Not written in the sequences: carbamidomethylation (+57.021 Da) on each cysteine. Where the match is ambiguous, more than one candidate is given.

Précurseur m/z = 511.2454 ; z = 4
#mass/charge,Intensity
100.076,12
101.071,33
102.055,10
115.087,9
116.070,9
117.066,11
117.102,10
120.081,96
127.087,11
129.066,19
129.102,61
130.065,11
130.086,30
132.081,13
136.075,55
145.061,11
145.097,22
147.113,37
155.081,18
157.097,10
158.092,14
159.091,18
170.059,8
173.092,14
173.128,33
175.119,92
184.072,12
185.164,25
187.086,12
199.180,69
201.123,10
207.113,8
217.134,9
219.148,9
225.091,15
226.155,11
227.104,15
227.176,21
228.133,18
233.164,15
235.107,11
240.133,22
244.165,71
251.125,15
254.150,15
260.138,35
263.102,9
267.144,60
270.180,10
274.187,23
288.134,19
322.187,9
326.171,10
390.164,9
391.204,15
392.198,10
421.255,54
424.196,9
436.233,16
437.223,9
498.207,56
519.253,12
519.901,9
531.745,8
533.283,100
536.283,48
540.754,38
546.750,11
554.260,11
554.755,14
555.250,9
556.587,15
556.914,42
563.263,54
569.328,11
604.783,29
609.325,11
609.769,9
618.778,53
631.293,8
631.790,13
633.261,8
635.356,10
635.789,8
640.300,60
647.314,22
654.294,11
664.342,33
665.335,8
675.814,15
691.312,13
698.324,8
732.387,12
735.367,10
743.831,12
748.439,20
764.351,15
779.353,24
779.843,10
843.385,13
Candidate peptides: {"GSLVQASEANLQAAQDFVR plus a calcium ion in place of two protons (+37.947 Da), site not determined": 0.90}
Protein's organism: Homo sapiens; Neutral mass: 2040.952 Da
Peak labels: imm F 120.081, y1 175.119, y3 421.255, y4 536.283, y5 664.342, imm Q 101.071, y14^2+ 779.353, y2 274.187, y5-NH3 647.314, b3-H2O 240.133, y1-NH3 158.092, y15^2+ 843.385, y12-H2O^2+ 691.312, y13^2+ 743.831, y4-NH3 519.253, a2 117.066, b2 145.061

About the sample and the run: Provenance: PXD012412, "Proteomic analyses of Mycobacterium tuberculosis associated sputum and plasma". Organisms in this study: Mycobacterium tuberculosis and Homo sapiens. Enzymatic digestion was performed using trypsin. The mass spectrometer used was Q Exactive, with HCD as the fragmentation method.